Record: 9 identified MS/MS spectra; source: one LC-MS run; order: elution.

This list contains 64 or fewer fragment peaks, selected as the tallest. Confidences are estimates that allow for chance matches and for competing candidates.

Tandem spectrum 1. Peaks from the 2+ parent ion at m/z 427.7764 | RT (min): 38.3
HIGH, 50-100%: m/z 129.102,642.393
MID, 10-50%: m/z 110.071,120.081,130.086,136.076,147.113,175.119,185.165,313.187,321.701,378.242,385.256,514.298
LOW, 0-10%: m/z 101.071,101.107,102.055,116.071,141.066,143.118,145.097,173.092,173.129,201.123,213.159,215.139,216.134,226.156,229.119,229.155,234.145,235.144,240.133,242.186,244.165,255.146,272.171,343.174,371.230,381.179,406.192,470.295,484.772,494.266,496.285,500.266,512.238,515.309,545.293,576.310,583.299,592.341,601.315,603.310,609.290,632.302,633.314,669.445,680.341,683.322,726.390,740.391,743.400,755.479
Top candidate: VLKEIPR 99%
Modifications: none
Precursor neutral mass: 853.538 Da
Labelled peaks:
175.12 y(1) +R
272.17 y(2) +P
385.26 y(3) +I
514.30 y(4) +E
642.39 y(5) +K
321.70 y(5)^2+
755.48 y(6) +L
378.24 y(6)^2+
213.16 b(2) +VL
470.30 b(4) +KE
255.15 y(2)-NH3
496.29 y(4)-H2O
313.19 y(5)-NH3^2+
185.17 a(2)
242.19 internal-LK
371.23 internal-LKE
101.11 imm. K
102.06 imm. E

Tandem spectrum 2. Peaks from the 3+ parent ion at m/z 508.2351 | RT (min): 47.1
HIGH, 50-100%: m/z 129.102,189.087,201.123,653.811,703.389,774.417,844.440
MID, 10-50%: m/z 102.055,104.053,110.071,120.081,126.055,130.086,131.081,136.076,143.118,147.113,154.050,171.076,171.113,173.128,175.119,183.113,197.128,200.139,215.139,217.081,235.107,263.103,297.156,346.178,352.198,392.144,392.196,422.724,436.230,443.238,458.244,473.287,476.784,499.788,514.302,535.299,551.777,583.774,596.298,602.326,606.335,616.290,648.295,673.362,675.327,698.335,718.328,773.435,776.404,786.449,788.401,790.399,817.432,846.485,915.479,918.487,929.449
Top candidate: SEDFEAPKDDLEK 99%
Modifications: none
Precursor neutral mass: 1521.683 Da
Labelled peaks:
147.11 y(1) +K
844.44 y(7)
422.72 y(7)^2+
915.48 y(8) +A
458.24 y(8)^2+
596.30 y(10)^2+ +FE
653.81 y(11)^2+ +D
718.33 y(12)^2+ +E
217.08 b(2) +SE
129.10 y(1)-H2O
130.09 y(1)-NH3
189.09 a(2)
392.14 internal-EDF
698.34 internal-PKDDLE
102.06 imm. E
120.08 imm. F

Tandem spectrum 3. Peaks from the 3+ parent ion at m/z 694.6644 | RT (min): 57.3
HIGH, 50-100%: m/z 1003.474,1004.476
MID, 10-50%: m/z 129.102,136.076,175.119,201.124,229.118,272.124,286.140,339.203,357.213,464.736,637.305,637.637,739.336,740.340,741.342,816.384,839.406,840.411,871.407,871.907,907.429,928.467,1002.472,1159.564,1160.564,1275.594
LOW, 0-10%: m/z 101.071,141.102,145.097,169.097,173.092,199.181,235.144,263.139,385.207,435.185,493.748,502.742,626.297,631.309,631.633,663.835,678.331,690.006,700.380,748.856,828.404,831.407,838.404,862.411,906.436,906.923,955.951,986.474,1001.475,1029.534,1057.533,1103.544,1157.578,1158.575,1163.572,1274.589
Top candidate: TAPASGTFSAEGVEVKEMDR 90%
Modifications: none
Precursor neutral mass: 2080.971 Da
Labelled peaks:
175.12 y(1) +R
906.44 y(7)
748.86 y(13)^2+
871.41 y(16)^2+ +SGT
906.92 y(17)^2+ +A
637.31 y(18)^3+ +P
173.09 b(2) +TA
831.41 b(17)^2+
740.34 y(13)-NH3^2+
145.10 a(2)
637.64 y(18)^3+ isotope
871.91 y(16)^2+ isotope
907.43 y(17)^2+ isotope
Probably mixed in: IDGVYVNSEYAR, charge 2, m/z 693.34; its peaks: b(2) 229.12, b(3) 286.14, b(4) 385.21, y(6) 739.34, y(7) 838.40, y(8) 1001.48

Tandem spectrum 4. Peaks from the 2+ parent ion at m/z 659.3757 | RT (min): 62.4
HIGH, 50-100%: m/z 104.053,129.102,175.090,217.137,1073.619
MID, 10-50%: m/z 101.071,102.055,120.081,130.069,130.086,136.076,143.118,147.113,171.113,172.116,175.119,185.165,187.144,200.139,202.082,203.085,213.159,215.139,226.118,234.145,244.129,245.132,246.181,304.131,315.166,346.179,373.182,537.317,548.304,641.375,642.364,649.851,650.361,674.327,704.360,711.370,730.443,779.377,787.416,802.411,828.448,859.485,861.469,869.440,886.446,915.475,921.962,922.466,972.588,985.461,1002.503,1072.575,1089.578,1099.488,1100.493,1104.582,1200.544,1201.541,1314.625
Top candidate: MITIEQLKDVK 99%
Modifications: none
Precursor neutral mass: 1316.737 Da
Labelled peaks:
147.11 y(1) +K
246.18 y(2) +V
730.44 y(6)
859.49 y(7) +E
1073.62 y(9) +TI
537.32 y(9)^2+
245.13 b(2) +MI
346.18 b(3) +T
1072.58 b(9)
129.10 y(1)-H2O
130.09 y(1)-NH3
217.14 a(2)
650.36 prec-H2O^2+
101.07 imm. Q
102.06 imm. E
104.05 imm. M
Probably mixed in: MATIDKLTNDGTYSNLSK, charge 3, m/z 657.99; its peaks: b(2) 203.09, y(2) 234.15, b(3) 304.13, y(5) 548.30, y(6) 711.37, y(8) 869.44

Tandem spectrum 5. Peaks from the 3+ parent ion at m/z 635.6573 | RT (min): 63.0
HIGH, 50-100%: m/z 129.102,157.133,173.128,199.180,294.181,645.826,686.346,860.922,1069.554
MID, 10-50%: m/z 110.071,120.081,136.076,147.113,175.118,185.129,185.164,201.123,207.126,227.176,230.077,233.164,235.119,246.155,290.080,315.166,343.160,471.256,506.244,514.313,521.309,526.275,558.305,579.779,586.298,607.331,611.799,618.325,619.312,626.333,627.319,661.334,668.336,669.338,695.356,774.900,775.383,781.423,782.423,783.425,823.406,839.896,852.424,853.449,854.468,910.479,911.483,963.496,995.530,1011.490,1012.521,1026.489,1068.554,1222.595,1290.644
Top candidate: AIGDNLVC[Carbamidomethyl]VHVNHGLMR 90%
Modifications: carbamidomethylation on C8
Precursor neutral mass: 1903.950 Da
Labelled peaks:
175.12 y(1) +R
963.50 y(8)
1222.60 y(10) +C[Carbamidomethyl]V
611.80 y(10)^2+
661.33 y(11)^2+ +V
774.90 y(13)^2+ +NL
860.92 y(15)^2+ +GD
185.13 b(2) +AI
823.41 y(14)-H2O^2+
157.13 a(2)
110.07 imm. H

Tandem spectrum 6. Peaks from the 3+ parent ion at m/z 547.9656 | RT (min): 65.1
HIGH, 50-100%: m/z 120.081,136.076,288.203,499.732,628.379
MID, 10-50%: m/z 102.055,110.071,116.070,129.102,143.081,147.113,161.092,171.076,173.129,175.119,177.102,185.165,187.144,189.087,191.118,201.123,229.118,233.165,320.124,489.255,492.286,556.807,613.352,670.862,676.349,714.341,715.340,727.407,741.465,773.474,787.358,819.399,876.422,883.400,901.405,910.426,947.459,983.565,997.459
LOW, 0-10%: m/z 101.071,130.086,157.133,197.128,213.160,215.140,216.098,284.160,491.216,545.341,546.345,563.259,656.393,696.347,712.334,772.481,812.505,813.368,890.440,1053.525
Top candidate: TSLDLEGNALPKDIR 99%
Modifications: none
Precursor neutral mass: 1640.875 Da
Labelled peaks:
175.12 y(1) +R
288.20 y(2) +I
628.38 y(5) +PKD
741.47 y(6) +L
812.51 y(7) +A
983.57 y(9) +GN
492.29 y(9)^2+
556.81 y(10)^2+ +E
613.35 y(11)^2+ +L
670.86 y(12)^2+ +D
727.41 y(13)^2+ +L
189.09 b(2) +TS
171.08 b(2)-H2O
284.16 b(3)-H2O
813.37 b(8)-NH3
161.09 a(2)
102.06 imm. E

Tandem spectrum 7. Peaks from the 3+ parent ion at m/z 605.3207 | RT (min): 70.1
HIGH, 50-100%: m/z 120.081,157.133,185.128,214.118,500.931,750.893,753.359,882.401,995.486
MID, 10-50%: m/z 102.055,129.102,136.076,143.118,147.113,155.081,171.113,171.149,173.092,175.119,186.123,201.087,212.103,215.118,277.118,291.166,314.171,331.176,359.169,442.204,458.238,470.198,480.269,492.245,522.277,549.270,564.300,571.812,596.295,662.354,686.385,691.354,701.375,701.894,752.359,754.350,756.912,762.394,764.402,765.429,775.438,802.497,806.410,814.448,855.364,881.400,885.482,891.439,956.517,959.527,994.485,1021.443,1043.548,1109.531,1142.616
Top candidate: IAEPGGFVSAAIHSSVSGK 99%
Modifications: none
Precursor neutral mass: 1812.940 Da
Labelled peaks:
147.11 y(1) +K
291.17 y(3) +SG
564.30 y(6) +SSV
814.45 y(8) +IH
885.48 y(9) +A
956.52 y(10) +A
1043.55 y(11) +S
522.28 y(11)^2+
1142.62 y(12) +V
571.81 y(12)^2+
750.89 y(16)^2+
500.93 y(16)^3+
185.13 b(2) +IA
314.17 b(3) +E
762.39 b(16)^2+
129.10 y(1)-H2O
186.12 y(2)-H2O
806.41 y(17)-H2O^2+
157.13 a(2)
212.10 internal-PGG
359.17 internal-PGGF
458.24 internal-PGGFV
102.06 imm. E
120.08 imm. F

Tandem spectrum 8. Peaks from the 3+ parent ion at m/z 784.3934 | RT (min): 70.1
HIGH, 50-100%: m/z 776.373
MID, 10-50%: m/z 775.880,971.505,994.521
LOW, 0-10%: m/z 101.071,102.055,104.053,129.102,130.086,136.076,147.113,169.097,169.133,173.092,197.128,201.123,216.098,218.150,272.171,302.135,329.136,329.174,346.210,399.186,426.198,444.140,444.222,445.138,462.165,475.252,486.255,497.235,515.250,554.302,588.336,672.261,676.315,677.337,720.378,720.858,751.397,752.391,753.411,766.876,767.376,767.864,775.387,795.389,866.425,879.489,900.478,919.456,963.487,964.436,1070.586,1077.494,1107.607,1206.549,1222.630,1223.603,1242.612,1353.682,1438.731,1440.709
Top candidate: ATEAAAPAETPVAEAPVVEEAKAE 90%
Modifications: none
Precursor neutral mass: 2350.158 Da
Labelled peaks:
676.32 y(6)
775.39 y(7) +V
971.51 y(9) +PV
486.26 y(9)^2+
1242.61 y(12) +AEA
1438.73 y(14) +PV
173.09 b(2) +AT
302.14 b(3) +E
515.25 b(6) +AAA
426.20 b(5)-H2O
497.24 b(6)-H2O
102.06 imm. E

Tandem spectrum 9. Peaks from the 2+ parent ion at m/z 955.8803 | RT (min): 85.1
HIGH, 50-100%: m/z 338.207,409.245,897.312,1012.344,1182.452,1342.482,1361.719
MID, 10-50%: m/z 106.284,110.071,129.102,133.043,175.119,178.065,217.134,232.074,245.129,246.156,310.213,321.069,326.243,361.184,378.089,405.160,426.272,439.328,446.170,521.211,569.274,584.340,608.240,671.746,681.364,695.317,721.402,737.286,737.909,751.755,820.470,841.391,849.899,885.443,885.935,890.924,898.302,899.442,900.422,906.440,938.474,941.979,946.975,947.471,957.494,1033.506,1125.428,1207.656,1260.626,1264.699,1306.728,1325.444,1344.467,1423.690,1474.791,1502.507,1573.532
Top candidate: [Gln->pyro-Glu]-QLIAC[Carbamidomethyl]C[Carbamidomethyl]GLDC[Carbamidomethyl]ESC[Carbamidomethyl]DAR 99%
Modifications: cyclisation to pyroglutamate on the N-terminus, carbamidomethylation on C5, carbamidomethylation on C6, carbamidomethylation on C10 and carbamidomethylation on C13
Precursor neutral mass: 1909.746 Da
Labelled peaks:
175.12 y(1) +R
246.16 y(2) +A
361.18 y(3) +D
521.21 y(4) +C[Carbamidomethyl]
608.24 y(5) +S
737.29 y(6) +E
897.31 y(7) +C[Carbamidomethyl]
1012.34 y(8) +D
1125.43 y(9) +L
1182.45 y(10) +G
1342.48 y(11) +C[Carbamidomethyl]
671.75 y(11)^2+
1502.51 y(12) +C[Carbamidomethyl]
751.76 y(12)^2+
1573.53 y(13) +A
338.21 b(3) +[Gln->pyro-Glu]-QLI
409.25 b(4) +A
569.27 b(5) +C[Carbamidomethyl]
1325.44 y(11)-NH3
310.21 a(3)
232.07 internal-AC[Carbamidomethyl]
321.07 internal-C[Carbamidomethyl]C[Carbamidomethyl]
378.09 internal-C[Carbamidomethyl]C[Carbamidomethyl]G
446.17 internal-C[Carbamidomethyl]GLD
133.04 imm. C(cam)

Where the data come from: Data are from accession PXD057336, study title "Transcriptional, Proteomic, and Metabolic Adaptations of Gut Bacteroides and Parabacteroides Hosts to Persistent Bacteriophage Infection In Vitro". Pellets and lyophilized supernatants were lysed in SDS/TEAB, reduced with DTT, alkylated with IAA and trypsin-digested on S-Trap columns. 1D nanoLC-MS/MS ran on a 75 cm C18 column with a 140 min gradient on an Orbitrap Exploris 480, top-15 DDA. Peptides were generated by digestion with trypsin. Acquired on Orbitrap Exploris 480 with HCD.